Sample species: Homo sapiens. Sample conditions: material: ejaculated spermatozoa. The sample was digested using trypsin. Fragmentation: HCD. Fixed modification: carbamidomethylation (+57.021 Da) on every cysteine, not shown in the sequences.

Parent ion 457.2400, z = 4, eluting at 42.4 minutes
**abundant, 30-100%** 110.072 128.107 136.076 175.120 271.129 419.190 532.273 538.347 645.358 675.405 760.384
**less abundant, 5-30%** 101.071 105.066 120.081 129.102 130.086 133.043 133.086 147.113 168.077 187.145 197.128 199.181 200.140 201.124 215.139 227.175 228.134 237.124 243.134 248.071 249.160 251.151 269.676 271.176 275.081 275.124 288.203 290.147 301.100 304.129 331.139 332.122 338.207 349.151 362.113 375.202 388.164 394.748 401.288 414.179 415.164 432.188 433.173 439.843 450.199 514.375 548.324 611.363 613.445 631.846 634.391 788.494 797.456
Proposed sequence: QGYTLSCN[Deamidated]LLHHLLR (75%) / QGYTLSCNLLHHLLR at M+1 (25%)
From protein: Proteasome activator complex subunit 4 (PSME4, Q14997)
Protein positions: 712-726
Measured neutral mass: 1824.931 Da
Annotated peaks (best match):
a1 101.071
imm. H 110.072
imm. C(cam) 133.043
imm. Y 136.076
b2-18 168.077
y1 175.120
y4^2 269.676
y2-17 271.176
y2 288.203
b3-18 331.139
b3-17 332.122
y5^2 338.207
b3 349.151
y6^2 394.748
y3 401.288
b4-18 432.188
b4-17 433.173
b4 450.199
y4 538.347
y5 675.405
y6 788.494